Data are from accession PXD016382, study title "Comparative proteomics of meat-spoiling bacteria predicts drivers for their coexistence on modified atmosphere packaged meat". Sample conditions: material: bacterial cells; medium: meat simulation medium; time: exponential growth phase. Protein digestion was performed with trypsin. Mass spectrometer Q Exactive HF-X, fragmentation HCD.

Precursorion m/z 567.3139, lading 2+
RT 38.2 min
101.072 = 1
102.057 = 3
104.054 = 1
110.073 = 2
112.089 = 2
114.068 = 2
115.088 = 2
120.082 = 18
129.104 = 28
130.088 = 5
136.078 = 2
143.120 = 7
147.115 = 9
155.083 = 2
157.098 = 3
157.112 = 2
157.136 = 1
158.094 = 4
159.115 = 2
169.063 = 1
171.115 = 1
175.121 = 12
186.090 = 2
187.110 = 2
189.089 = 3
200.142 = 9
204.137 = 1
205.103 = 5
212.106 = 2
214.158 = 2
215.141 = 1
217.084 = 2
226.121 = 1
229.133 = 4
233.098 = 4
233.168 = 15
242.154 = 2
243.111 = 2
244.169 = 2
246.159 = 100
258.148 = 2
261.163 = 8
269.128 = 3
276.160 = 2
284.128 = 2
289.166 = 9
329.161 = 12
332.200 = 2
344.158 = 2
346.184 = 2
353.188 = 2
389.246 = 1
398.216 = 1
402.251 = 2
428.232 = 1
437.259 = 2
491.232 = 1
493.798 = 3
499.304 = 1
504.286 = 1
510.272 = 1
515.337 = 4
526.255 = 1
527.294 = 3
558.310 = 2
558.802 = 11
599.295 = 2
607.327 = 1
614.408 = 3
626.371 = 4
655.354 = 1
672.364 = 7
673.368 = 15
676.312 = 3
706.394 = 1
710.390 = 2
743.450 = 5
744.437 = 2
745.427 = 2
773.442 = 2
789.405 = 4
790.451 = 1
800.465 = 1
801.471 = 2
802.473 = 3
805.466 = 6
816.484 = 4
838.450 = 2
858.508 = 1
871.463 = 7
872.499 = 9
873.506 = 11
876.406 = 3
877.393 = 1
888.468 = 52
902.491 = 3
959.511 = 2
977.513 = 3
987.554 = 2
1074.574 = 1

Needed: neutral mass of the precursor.
1132.613 Da, the result of (m/z minus 1.00728) times 2.

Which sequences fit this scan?
RGDVVVFDAR, 99%

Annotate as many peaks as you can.
y(2)	246.159
b(8)	888.468
Imm-F	120.082
y(1)	175.121
b(3)	329.161
parent-17^2	558.802
y(7)	805.466
y(2)-17	229.133
b(6)	626.371
y(1)-17	158.094
b(5)	527.294
y(9)	977.513
y(8)-18	902.491
b(7)	773.442
Imm-R-17	112.089
y(3)-17	344.158
b(9)	959.511
y(1)-18	157.112
parent-18^2	558.310
b(4)	428.232
y(5)	607.327
a(5)	499.304
y(6)	706.394
b(5)-17	510.272
y(4)-17	491.232

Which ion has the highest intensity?
The ion y(2) accounts for m/z 246.159: the last 2 residues (AR), charge 1+.

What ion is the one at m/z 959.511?
Ion: b(9). m/z: 959.511. Corresponds to the first 9 residues (RGDVVVFDA), charge 1+.

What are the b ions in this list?
b3, b4, b5, b6, b7, b8 and b9.